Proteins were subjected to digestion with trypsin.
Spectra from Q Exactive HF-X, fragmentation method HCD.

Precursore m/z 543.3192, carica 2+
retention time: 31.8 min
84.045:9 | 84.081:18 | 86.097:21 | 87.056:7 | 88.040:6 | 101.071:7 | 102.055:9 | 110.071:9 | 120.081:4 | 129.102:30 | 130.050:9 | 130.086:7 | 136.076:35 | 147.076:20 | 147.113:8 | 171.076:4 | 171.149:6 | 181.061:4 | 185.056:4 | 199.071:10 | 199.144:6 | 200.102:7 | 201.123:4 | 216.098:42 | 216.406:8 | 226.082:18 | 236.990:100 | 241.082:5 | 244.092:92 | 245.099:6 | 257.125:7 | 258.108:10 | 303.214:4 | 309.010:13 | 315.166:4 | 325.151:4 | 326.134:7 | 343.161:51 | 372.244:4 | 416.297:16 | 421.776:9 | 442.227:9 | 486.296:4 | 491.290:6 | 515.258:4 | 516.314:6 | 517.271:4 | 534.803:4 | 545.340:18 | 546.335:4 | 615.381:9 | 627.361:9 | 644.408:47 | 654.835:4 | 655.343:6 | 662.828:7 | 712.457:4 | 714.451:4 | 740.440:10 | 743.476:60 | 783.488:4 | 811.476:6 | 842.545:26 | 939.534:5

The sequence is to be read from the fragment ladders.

A precursor at m/z 543.3192 with charge 2+ means a neutral mass of 1084.624 Da.

Reading the y ions from the C-terminus, with water plus a proton (19.018) as the start:
y1 147.113: +128.095 = K
y2 303.214: +156.101 = R
y3 416.297: +113.083 = L/I
y4 545.340: +129.043 = E
y5 644.408: +99.068 = V
y6 743.476: +99.068 = V
y7 842.545: +99.069 = V
From the last y ion to the whole peptide (MH+): 243.09 = perhaps D + Q, or E + N, or G + W (order unknown)

b series, read from the N-terminus, starting from a proton (1.007):
b2 244.092: +243.085 = perhaps D + Q, or E + N, or G + W (order unknown)
b3 343.161: +99.069 = V
b4 442.227: +99.066 = V

These steps get as far as [gap 243.085]VVVELRK, leaving the gaps open. Leu and Ile weigh the same, so both are written L.

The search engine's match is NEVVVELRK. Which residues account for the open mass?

The gap of 243.085 is NE, calculated 243.086.
Peptide mass: 1084.624 Da (calculated).

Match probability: 99%
Fragment annotation:
m/z 244.092: b2
m/z 743.476: y6
m/z 343.161: b3
m/z 644.408: y5
m/z 216.098: a2
m/z 129.102: y1-H2O
m/z 842.545: y7
m/z 86.097: Imm-L/I
m/z 226.082: b2-H2O
m/z 84.081: Imm-K-NH3
m/z 545.340: y4
m/z 416.297: y3
m/z 84.045: Imm-E-H2O
m/z 421.776: y7++
m/z 102.055: Imm-E
m/z 442.227: b4
m/z 147.113: y1
m/z 87.056: a1
m/z 130.086: y1-NH3
m/z 326.134: b3-NH3
m/z 171.149: internal-VV-CO
m/z 199.144: internal-VV
m/z 486.296: y8++
m/z 372.244: y6++
m/z 315.166: a3
m/z 303.214: y2
m/z 325.151: b3-H2O
m/z 534.803: p-NH3++